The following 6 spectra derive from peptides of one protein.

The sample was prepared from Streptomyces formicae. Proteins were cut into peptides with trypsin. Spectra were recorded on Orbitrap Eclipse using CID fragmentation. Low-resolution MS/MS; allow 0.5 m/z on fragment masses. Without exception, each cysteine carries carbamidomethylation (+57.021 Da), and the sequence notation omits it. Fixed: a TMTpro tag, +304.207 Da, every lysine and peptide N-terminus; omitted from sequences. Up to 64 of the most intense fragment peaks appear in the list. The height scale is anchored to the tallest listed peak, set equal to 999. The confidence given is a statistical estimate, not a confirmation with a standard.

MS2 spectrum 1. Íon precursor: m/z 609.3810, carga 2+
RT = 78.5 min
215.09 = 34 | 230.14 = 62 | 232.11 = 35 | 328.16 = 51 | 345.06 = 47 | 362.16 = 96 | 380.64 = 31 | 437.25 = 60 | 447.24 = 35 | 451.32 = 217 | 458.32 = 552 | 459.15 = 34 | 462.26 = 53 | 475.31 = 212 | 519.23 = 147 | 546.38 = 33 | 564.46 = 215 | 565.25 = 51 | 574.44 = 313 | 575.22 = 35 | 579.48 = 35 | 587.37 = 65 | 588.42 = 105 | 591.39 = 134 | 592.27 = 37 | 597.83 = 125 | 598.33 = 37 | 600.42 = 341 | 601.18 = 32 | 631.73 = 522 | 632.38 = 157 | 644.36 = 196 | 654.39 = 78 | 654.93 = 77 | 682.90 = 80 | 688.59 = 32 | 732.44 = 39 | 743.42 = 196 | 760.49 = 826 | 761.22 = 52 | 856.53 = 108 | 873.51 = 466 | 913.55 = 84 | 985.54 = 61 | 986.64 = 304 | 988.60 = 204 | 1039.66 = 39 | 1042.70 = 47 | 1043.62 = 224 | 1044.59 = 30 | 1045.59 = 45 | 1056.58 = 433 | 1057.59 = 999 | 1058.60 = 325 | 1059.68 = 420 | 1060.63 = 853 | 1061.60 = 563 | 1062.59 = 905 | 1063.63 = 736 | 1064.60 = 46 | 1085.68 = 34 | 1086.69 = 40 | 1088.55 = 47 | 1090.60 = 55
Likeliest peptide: GLVGEIIGR, probability 0.99
Peaks accounted for:
215.09 = 34 (y2-17) | 230.14 = 62 (unknown) | 232.11 = 35 (y2) | 328.16 = 51 (y3-17) | 345.06 = 47 (unknown) | 362.16 = 96 (b1) | 380.64 = 31 (unknown) | 437.25 = 60 (unknown) | 447.24 = 35 (a2) | 451.32 = 217 (unknown) | 458.32 = 552 (y4) | 459.15 = 34 (y4 isotope) | 462.26 = 53 (unknown) | 475.31 = 212 (b2) | 519.23 = 147 (unknown) | 546.38 = 33 (a3) | 564.46 = 215 (unknown) | 565.25 = 51 (unknown) | 574.44 = 313 (b3) | 575.22 = 35 (unknown) | 579.48 = 35 (unknown) | 587.37 = 65 (y5) | 588.42 = 105 (unknown) | 591.39 = 134 (unknown) | 592.27 = 37 (unknown) | 597.83 = 125 (unknown) | 598.33 = 37 (unknown) | 600.42 = 341 (precursor-18^2+) | 601.18 = 32 (unknown) | 631.73 = 522 (unknown) | 632.38 = 157 (unknown) | 644.36 = 196 (y6) | 654.39 = 78 (unknown) | 654.93 = 77 (unknown) | 682.90 = 80 (unknown) | 688.59 = 32 (unknown) | 732.44 = 39 (a5) | 743.42 = 196 (y7) | 760.49 = 826 (b5) | 761.22 = 52 (unknown) | 856.53 = 108 (y8) | 873.51 = 466 (b6) | 913.55 = 84 (unknown) | 985.54 = 61 (unknown) | 986.64 = 304 (b7) | 988.60 = 204 (unknown) | 1039.66 = 39 (unknown) | 1042.70 = 47 (unknown) | 1043.62 = 224 (b8) | 1044.59 = 30 (b8 isotope) | 1045.59 = 45 (unknown) | 1056.58 = 433 (unknown) | 1057.59 = 999 (unknown) | 1058.60 = 325 (unknown) | 1059.68 = 420 (unknown) | 1060.63 = 853 (unknown) | 1061.60 = 563 (unknown) | 1062.59 = 905 (unknown) | 1063.63 = 736 (unknown) | 1064.60 = 46 (unknown) | 1085.68 = 34 (unknown) | 1086.69 = 40 (unknown) | 1088.55 = 47 (unknown) | 1090.60 = 55 (unknown)

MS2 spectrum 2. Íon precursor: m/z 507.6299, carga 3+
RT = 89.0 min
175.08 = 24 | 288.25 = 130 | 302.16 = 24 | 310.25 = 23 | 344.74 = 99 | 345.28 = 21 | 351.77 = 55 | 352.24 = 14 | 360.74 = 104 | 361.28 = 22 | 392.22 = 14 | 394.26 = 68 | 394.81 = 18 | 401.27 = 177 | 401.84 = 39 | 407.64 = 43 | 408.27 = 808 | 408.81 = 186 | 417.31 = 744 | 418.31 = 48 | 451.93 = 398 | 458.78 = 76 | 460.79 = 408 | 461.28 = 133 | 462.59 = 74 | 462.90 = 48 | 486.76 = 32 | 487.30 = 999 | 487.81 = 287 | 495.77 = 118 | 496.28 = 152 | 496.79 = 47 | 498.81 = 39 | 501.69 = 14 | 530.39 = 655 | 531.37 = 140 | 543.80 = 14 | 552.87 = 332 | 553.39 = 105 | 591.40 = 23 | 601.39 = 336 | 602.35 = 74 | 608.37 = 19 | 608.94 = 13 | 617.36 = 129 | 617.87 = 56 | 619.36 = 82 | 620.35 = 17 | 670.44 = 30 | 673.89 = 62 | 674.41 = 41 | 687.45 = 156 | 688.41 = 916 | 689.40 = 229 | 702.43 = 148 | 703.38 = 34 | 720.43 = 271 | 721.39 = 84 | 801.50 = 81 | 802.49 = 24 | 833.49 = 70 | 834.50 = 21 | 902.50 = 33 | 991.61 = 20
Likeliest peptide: AGWTISALELR, probability 0.99
Peaks accounted for:
175.08 = 24 (y1) | 288.25 = 130 (y2) | 302.16 = 24 (unknown) | 310.25 = 23 (unknown) | 344.74 = 99 (y6^2+) | 345.28 = 21 (unknown) | 351.77 = 55 (unknown) | 352.24 = 14 (unknown) | 360.74 = 104 (b4^2+) | 361.28 = 22 (unknown) | 392.22 = 14 (unknown) | 394.26 = 68 (unknown) | 394.81 = 18 (unknown) | 401.27 = 177 (y7^2+) | 401.84 = 39 (unknown) | 407.64 = 43 (unknown) | 408.27 = 808 (b5-18^2+) | 408.81 = 186 (unknown) | 417.31 = 744 (y3) | 418.31 = 48 (y3 isotope) | 451.93 = 398 (y8^2+) | 458.78 = 76 (unknown) | 460.79 = 408 (b6^2+) | 461.28 = 133 (unknown) | 462.59 = 74 (unknown) | 462.90 = 48 (unknown) | 486.76 = 32 (unknown) | 487.30 = 999 (b7-18^2+) | 487.81 = 287 (unknown) | 495.77 = 118 (unknown) | 496.28 = 152 (b7^2+) | 496.79 = 47 (unknown) | 498.81 = 39 (unknown) | 501.69 = 14 (unknown) | 530.39 = 655 (y4) | 531.37 = 140 (y4 isotope) | 543.80 = 14 (unknown) | 552.87 = 332 (b8^2+) | 553.39 = 105 (unknown) | 591.40 = 23 (a3) | 601.39 = 336 (y5) | 602.35 = 74 (y5 isotope) | 608.37 = 19 (unknown) | 608.94 = 13 (unknown) | 617.36 = 129 (b9^2+) | 617.87 = 56 (unknown) | 619.36 = 82 (b3) | 620.35 = 17 (b3 isotope) | 670.44 = 30 (y6-18) | 673.89 = 62 (b10^2+) | 674.41 = 41 (unknown) | 687.45 = 156 (unknown) | 688.41 = 916 (y6) | 689.40 = 229 (y6 isotope) | 702.43 = 148 (b4-18) | 703.38 = 34 (b4-18 isotope) | 720.43 = 271 (b4) | 721.39 = 84 (b4 isotope) | 801.50 = 81 (y7) | 802.49 = 24 (y7 isotope) | 833.49 = 70 (b5) | 834.50 = 21 (b5 isotope) | 902.50 = 33 (unknown) | 991.61 = 20 (b7)

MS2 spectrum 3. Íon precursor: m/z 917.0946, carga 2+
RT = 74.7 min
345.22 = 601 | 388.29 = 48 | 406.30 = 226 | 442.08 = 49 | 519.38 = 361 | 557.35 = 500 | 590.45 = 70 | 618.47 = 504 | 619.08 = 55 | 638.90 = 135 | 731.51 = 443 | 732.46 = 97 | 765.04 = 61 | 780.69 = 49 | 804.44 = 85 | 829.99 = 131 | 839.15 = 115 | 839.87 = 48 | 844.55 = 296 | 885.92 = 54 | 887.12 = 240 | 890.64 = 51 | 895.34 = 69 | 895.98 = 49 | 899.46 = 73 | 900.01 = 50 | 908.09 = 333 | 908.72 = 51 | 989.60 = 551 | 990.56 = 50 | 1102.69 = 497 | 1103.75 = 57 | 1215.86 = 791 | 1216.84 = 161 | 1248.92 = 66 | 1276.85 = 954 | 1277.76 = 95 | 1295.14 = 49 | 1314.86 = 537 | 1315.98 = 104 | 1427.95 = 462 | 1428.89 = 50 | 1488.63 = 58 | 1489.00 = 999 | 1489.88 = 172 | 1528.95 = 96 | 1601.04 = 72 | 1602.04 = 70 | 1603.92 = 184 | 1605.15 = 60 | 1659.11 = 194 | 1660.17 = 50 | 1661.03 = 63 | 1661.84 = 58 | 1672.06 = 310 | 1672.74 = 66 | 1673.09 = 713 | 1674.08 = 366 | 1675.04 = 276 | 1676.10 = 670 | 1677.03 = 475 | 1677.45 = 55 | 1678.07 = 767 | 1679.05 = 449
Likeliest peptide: TLVLLKPDAVR, probability 0.99
Peaks accounted for:
345.22 = 601 (y3) | 388.29 = 48 (unknown) | 406.30 = 226 (b1) | 442.08 = 49 (unknown) | 519.38 = 361 (b2) | 557.35 = 500 (y5) | 590.45 = 70 (a3) | 618.47 = 504 (b3) | 619.08 = 55 (unknown) | 638.90 = 135 (b6^2+) | 731.51 = 443 (b4) | 732.46 = 97 (b4 isotope) | 765.04 = 61 (unknown) | 780.69 = 49 (b9^2+) | 804.44 = 85 (unknown) | 829.99 = 131 (b10^2+) | 839.15 = 115 (unknown) | 839.87 = 48 (unknown) | 844.55 = 296 (b5) | 885.92 = 54 (unknown) | 887.12 = 240 (unknown) | 890.64 = 51 (unknown) | 895.34 = 69 (unknown) | 895.98 = 49 (unknown) | 899.46 = 73 (unknown) | 900.01 = 50 (unknown) | 908.09 = 333 (precursor-18^2+) | 908.72 = 51 (unknown) | 989.60 = 551 (y6) | 990.56 = 50 (y6 isotope) | 1102.69 = 497 (y7) | 1103.75 = 57 (y7 isotope) | 1215.86 = 791 (y8) | 1216.84 = 161 (y8 isotope) | 1248.92 = 66 (a6) | 1276.85 = 954 (b6) | 1277.76 = 95 (b6 isotope) | 1295.14 = 49 (unknown) | 1314.86 = 537 (y9) | 1315.98 = 104 (y9 isotope) | 1427.95 = 462 (y10) | 1428.89 = 50 (y10 isotope) | 1488.63 = 58 (unknown) | 1489.00 = 999 (b8) | 1489.88 = 172 (b8 isotope) | 1528.95 = 96 (unknown) | 1601.04 = 72 (unknown) | 1602.04 = 70 (unknown) | 1603.92 = 184 (unknown) | 1605.15 = 60 (unknown) | 1659.11 = 194 (b10) | 1660.17 = 50 (b10 isotope) | 1661.03 = 63 (unknown) | 1661.84 = 58 (unknown) | 1672.06 = 310 (unknown) | 1672.74 = 66 (unknown) | 1673.09 = 713 (unknown) | 1674.08 = 366 (unknown) | 1675.04 = 276 (unknown) | 1676.10 = 670 (unknown) | 1677.03 = 475 (unknown) | 1677.45 = 55 (unknown) | 1678.07 = 767 (unknown) | 1679.05 = 449 (unknown)

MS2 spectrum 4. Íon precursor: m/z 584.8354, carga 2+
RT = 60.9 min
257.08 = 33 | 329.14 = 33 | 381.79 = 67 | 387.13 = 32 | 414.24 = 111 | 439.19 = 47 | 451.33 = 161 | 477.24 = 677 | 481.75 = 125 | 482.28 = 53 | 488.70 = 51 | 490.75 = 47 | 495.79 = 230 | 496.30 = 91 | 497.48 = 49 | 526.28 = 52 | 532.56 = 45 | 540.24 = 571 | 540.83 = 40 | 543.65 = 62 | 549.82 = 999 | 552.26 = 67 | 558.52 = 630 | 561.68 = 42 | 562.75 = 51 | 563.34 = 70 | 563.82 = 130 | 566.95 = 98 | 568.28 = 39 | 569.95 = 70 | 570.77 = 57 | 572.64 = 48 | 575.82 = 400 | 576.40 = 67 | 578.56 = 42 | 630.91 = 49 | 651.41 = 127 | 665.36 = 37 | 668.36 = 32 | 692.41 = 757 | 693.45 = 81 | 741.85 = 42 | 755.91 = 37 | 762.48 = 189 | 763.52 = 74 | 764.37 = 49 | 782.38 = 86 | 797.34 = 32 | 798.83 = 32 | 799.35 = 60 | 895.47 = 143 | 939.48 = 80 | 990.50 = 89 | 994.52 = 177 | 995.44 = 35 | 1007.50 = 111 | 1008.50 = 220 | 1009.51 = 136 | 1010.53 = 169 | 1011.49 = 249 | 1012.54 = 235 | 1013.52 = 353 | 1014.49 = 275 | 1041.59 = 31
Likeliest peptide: GDFGTIVR, probability 0.99
Peaks accounted for:
257.08 = 33 (y2-17) | 329.14 = 33 (unknown) | 381.79 = 67 (unknown) | 387.13 = 32 (y3) | 414.24 = 111 (unknown) | 439.19 = 47 (unknown) | 451.33 = 161 (unknown) | 477.24 = 677 (b2) | 481.75 = 125 (unknown) | 482.28 = 53 (unknown) | 488.70 = 51 (unknown) | 490.75 = 47 (unknown) | 495.79 = 230 (unknown) | 496.30 = 91 (unknown) | 497.48 = 49 (unknown) | 526.28 = 52 (unknown) | 532.56 = 45 (unknown) | 540.24 = 571 (unknown) | 540.83 = 40 (unknown) | 543.65 = 62 (unknown) | 549.82 = 999 (unknown) | 552.26 = 67 (unknown) | 558.52 = 630 (unknown) | 561.68 = 42 (unknown) | 562.75 = 51 (unknown) | 563.34 = 70 (unknown) | 563.82 = 130 (unknown) | 566.95 = 98 (unknown) | 568.28 = 39 (unknown) | 569.95 = 70 (unknown) | 570.77 = 57 (unknown) | 572.64 = 48 (unknown) | 575.82 = 400 (precursor-18^2+) | 576.40 = 67 (unknown) | 578.56 = 42 (unknown) | 630.91 = 49 (unknown) | 651.41 = 127 (unknown) | 665.36 = 37 (unknown) | 668.36 = 32 (unknown) | 692.41 = 757 (y6) | 693.45 = 81 (y6 isotope) | 741.85 = 42 (unknown) | 755.91 = 37 (unknown) | 762.48 = 189 (unknown) | 763.52 = 74 (unknown) | 764.37 = 49 (unknown) | 782.38 = 86 (b5) | 797.34 = 32 (unknown) | 798.83 = 32 (unknown) | 799.35 = 60 (unknown) | 895.47 = 143 (b6) | 939.48 = 80 (unknown) | 990.50 = 89 (unknown) | 994.52 = 177 (b7) | 995.44 = 35 (b7 isotope) | 1007.50 = 111 (unknown) | 1008.50 = 220 (unknown) | 1009.51 = 136 (unknown) | 1010.53 = 169 (unknown) | 1011.49 = 249 (unknown) | 1012.54 = 235 (unknown) | 1013.52 = 353 (unknown) | 1014.49 = 275 (unknown) | 1041.59 = 31 (unknown)

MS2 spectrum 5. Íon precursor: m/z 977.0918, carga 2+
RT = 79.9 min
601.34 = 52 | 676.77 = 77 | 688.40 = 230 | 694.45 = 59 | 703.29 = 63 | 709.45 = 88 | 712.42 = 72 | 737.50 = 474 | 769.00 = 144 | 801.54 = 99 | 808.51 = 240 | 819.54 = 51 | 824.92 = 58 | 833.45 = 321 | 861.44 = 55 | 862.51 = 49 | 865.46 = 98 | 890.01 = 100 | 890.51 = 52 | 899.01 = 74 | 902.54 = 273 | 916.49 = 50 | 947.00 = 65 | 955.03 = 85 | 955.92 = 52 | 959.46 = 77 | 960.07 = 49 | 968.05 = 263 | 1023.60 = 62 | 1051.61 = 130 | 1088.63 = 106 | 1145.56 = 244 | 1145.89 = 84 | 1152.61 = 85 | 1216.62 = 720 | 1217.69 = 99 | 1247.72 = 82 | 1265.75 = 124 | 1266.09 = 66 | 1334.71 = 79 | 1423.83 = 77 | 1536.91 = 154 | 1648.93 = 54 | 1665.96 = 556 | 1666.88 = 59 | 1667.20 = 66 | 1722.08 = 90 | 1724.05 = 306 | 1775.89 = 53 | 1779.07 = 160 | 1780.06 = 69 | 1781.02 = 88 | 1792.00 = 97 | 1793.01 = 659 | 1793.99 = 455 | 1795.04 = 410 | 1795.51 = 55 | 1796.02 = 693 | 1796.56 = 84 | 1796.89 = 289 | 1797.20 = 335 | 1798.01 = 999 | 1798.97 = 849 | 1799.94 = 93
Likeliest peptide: KAGWTISALELR, probability 0.99
Peaks accounted for:
601.34 = 52 (y5) | 676.77 = 77 (unknown) | 688.40 = 230 (y6) | 694.45 = 59 (unknown) | 703.29 = 63 (unknown) | 709.45 = 88 (a1) | 712.42 = 72 (b8^2+) | 737.50 = 474 (b1) | 769.00 = 144 (b9^2+) | 801.54 = 99 (y7) | 808.51 = 240 (b2) | 819.54 = 51 (unknown) | 824.92 = 58 (unknown) | 833.45 = 321 (b10^2+) | 861.44 = 55 (unknown) | 862.51 = 49 (unknown) | 865.46 = 98 (b3) | 890.01 = 100 (b11^2+) | 890.51 = 52 (unknown) | 899.01 = 74 (unknown) | 902.54 = 273 (y8) | 916.49 = 50 (unknown) | 947.00 = 65 (unknown) | 955.03 = 85 (unknown) | 955.92 = 52 (unknown) | 959.46 = 77 (unknown) | 960.07 = 49 (unknown) | 968.05 = 263 (precursor-18^2+) | 1023.60 = 62 (a4) | 1051.61 = 130 (b4) | 1088.63 = 106 (y9) | 1145.56 = 244 (y10) | 1145.89 = 84 (unknown) | 1152.61 = 85 (b5) | 1216.62 = 720 (y11) | 1217.69 = 99 (y11 isotope) | 1247.72 = 82 (b6-18) | 1265.75 = 124 (b6) | 1266.09 = 66 (unknown) | 1334.71 = 79 (b7-18) | 1423.83 = 77 (b8) | 1536.91 = 154 (b9) | 1648.93 = 54 (b10-17) | 1665.96 = 556 (b10) | 1666.88 = 59 (b10 isotope) | 1667.20 = 66 (unknown) | 1722.08 = 90 (unknown) | 1724.05 = 306 (unknown) | 1775.89 = 53 (unknown) | 1779.07 = 160 (b11) | 1780.06 = 69 (b11 isotope) | 1781.02 = 88 (unknown) | 1792.00 = 97 (unknown) | 1793.01 = 659 (unknown) | 1793.99 = 455 (unknown) | 1795.04 = 410 (unknown) | 1795.51 = 55 (unknown) | 1796.02 = 693 (unknown) | 1796.56 = 84 (unknown) | 1796.89 = 289 (unknown) | 1797.20 = 335 (unknown) | 1798.01 = 999 (unknown) | 1798.97 = 849 (unknown) | 1799.94 = 93 (unknown)

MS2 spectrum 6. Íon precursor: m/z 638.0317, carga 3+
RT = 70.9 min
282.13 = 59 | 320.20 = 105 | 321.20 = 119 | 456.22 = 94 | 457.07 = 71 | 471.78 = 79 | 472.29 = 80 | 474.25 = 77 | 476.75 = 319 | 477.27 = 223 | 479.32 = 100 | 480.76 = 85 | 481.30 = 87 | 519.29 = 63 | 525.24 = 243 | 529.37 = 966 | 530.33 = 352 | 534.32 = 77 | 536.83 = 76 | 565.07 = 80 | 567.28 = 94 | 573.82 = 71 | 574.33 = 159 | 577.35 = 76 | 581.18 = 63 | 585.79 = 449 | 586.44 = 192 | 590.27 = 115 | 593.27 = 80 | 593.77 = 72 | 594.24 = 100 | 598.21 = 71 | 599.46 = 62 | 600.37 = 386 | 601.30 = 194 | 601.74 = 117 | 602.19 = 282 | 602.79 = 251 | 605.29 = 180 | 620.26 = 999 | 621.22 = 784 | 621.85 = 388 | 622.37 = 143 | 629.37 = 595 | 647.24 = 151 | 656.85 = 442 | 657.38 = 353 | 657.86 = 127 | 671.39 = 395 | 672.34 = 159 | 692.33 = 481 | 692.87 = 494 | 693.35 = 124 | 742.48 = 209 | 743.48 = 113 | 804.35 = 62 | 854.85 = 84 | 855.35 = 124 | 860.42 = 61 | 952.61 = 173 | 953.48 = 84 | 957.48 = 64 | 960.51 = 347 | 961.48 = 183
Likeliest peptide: TLAGPTDPIAAAPGSIR, probability 0.99
Peaks accounted for:
282.13 = 59 (unknown) | 320.20 = 105 (unknown) | 321.20 = 119 (unknown) | 456.22 = 94 (unknown) | 457.07 = 71 (unknown) | 471.78 = 79 (unknown) | 472.29 = 80 (unknown) | 474.25 = 77 (unknown) | 476.75 = 319 (y10^2+) | 477.27 = 223 (unknown) | 479.32 = 100 (unknown) | 480.76 = 85 (unknown) | 481.30 = 87 (unknown) | 519.29 = 63 (b2) | 525.24 = 243 (unknown) | 529.37 = 966 (y5) | 530.33 = 352 (y5 isotope) | 534.32 = 77 (y11^2+) | 536.83 = 76 (unknown) | 565.07 = 80 (unknown) | 567.28 = 94 (unknown) | 573.82 = 71 (unknown) | 574.33 = 159 (unknown) | 577.35 = 76 (unknown) | 581.18 = 63 (unknown) | 585.79 = 449 (b9^2+) | 586.44 = 192 (unknown) | 590.27 = 115 (b3) | 593.27 = 80 (unknown) | 593.77 = 72 (unknown) | 594.24 = 100 (unknown) | 598.21 = 71 (unknown) | 599.46 = 62 (unknown) | 600.37 = 386 (y6) | 601.30 = 194 (y6 isotope) | 601.74 = 117 (unknown) | 602.19 = 282 (unknown) | 602.79 = 251 (unknown) | 605.29 = 180 (unknown) | 620.26 = 999 (unknown) | 621.22 = 784 (unknown) | 621.85 = 388 (b10^2+) | 622.37 = 143 (unknown) | 629.37 = 595 (unknown) | 647.24 = 151 (unknown) | 656.85 = 442 (b11^2+) | 657.38 = 353 (unknown) | 657.86 = 127 (unknown) | 671.39 = 395 (y7) | 672.34 = 159 (y7 isotope) | 692.33 = 481 (unknown) | 692.87 = 494 (b12^2+) | 693.35 = 124 (unknown) | 742.48 = 209 (y8) | 743.48 = 113 (y8 isotope) | 804.35 = 62 (unknown) | 854.85 = 84 (unknown) | 855.35 = 124 (unknown) | 860.42 = 61 (b16-18^2+) | 952.61 = 173 (y10) | 953.48 = 84 (y10 isotope) | 957.48 = 64 (unknown) | 960.51 = 347 (b7) | 961.48 = 183 (b7 isotope)

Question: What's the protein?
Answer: Nucleoside diphosphate kinase (ndk, A0A291Q8J3).

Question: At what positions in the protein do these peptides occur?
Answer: TLVLLKPDAVR (5-15), GLVGEIIGR (17-25), KAGWTISALELR (29-40), AGWTISALELR (30-40), TLAGPTDPIAAAPGSIR (88-104), GDFGTIVR (105-112).

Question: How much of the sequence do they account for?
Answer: 57 of 137 residues covered (42%).